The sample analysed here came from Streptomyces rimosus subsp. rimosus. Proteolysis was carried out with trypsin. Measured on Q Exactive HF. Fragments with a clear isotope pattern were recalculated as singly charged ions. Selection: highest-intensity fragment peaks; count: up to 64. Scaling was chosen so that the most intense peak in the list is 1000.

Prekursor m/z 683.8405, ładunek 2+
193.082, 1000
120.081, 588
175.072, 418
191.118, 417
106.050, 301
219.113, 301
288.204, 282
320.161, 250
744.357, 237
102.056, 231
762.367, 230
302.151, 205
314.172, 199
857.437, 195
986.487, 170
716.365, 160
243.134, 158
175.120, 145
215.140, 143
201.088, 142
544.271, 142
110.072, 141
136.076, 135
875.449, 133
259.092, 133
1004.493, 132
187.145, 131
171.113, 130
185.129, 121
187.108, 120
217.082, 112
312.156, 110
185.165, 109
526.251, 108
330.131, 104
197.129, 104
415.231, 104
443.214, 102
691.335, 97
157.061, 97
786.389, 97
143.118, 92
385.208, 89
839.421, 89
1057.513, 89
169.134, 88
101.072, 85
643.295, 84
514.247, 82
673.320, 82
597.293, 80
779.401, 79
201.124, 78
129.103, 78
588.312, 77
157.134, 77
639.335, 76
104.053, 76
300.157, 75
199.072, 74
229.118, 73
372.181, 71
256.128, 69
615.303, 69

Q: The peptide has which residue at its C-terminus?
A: S, that is, serine.

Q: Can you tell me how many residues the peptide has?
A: 13 amino acid residues.

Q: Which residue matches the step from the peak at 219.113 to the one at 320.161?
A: It works out to 101.048, which fits threonine (T) (residue mass 101.048).

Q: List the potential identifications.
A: AFTLEEALEAVSS 99%

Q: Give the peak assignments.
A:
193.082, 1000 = y2
120.081, 588 = immonium F
175.072, 418 = y2-18
191.118, 417 = a2
106.050, 301 = y1
219.113, 301 = b2
288.204, 282 = unknown
320.161, 250 = b3
744.357, 237 = b7-18
102.056, 231 = immonium E
762.367, 230 = b7
302.151, 205 = b3-18
314.172, 199 = int(EAL)
857.437, 195 = b8-18
986.487, 170 = b9-18
716.365, 160 = unknown
243.134, 158 = int(LE)
175.120, 145 = unknown
215.140, 143 = int(TL)
201.088, 142 = int(EA)
544.271, 142 = b5-18
110.072, 141 = unknown
136.076, 135 = unknown
875.449, 133 = b8
259.092, 133 = int(EE)
1004.493, 132 = b9
187.145, 131 = int(TL-28)
171.113, 130 = int(AV)
185.129, 121 = int(AL)
187.108, 120 = int(VS)
217.082, 112 = unknown
312.156, 110 = unknown
185.165, 109 = unknown
526.251, 108 = unknown
330.131, 104 = int(EEA)
197.129, 104 = int(TL-18)
415.231, 104 = b4-18
443.214, 102 = int(LEEA)
691.335, 97 = b6
157.061, 97 = unknown
786.389, 97 = unknown
143.118, 92 = int(AV-28)
385.208, 89 = int(ALEA)
839.421, 89 = unknown
1057.513, 89 = b10-18
169.134, 88 = unknown
101.072, 85 = unknown
643.295, 84 = unknown
514.247, 82 = unknown
673.320, 82 = b6-18
597.293, 80 = unknown
779.401, 79 = unknown
201.124, 78 = unknown
129.103, 78 = unknown
588.312, 77 = unknown
157.134, 77 = int(AL-28)
639.335, 76 = unknown
104.053, 76 = unknown
300.157, 75 = int(EAV)
199.072, 74 = unknown
229.118, 73 = unknown
372.181, 71 = unknown
256.128, 69 = unknown
615.303, 69 = unknown

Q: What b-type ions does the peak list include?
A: b2, b3, b6, b7, b8 and b9.

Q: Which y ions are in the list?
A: y1 and y2.

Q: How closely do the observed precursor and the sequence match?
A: Computed m/z 683.8405, giving +0.1 ppm error.